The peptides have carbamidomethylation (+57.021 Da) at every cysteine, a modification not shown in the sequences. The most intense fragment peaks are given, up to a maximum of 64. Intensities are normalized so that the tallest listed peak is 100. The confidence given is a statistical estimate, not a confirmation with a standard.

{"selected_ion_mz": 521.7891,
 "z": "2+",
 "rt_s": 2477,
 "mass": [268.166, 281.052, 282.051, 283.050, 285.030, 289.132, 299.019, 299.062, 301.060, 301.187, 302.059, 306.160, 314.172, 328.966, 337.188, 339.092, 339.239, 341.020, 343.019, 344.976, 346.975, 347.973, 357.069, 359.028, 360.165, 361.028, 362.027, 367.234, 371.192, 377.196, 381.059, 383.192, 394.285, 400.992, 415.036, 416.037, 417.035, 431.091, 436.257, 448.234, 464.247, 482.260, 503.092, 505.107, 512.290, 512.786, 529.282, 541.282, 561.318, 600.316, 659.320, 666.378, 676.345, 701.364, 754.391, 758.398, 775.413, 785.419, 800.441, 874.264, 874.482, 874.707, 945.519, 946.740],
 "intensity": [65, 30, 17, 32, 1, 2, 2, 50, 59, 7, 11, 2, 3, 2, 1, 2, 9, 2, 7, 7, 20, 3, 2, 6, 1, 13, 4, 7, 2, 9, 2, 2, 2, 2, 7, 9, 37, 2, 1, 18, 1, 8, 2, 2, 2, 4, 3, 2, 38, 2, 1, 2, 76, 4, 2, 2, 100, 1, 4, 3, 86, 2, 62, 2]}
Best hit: PAVVDLAAMR
Posterior probability: 99%
Formula: C45H79N13O13S
Error: -0.4 ppm
Cleavages seen: 8 of 9
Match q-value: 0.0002
Taxon: Myxococcus xanthus
Observed mass: 1041.564 Da
Order not shown by the fragments: M9-R10
Peaks accounted for: y7 (775.413); y8 (874.482); y6 (676.345); b3 (268.166); y9 (945.519); y5 (561.318); y4 (448.234); y3 (377.196); a4 (339.239); b5 (482.260); b4 (367.234); precursor-H2O 2+ (512.786); int VVD (314.172); y2-NH3 (289.132); b7 (666.378); int DLAA (371.192); y2 (306.160); y6-NH3 (659.320); b5-H2O (464.247)

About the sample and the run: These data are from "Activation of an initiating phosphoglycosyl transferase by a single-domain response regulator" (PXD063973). The specimen is from Myxococcus xanthus DK 1622. Conditions of this sample: strain: DK1622 background; material: cells. Enzymatic digestion was performed using trypsin. Fragment spectra were generated by HCD and measured on Orbitrap Exploris 480.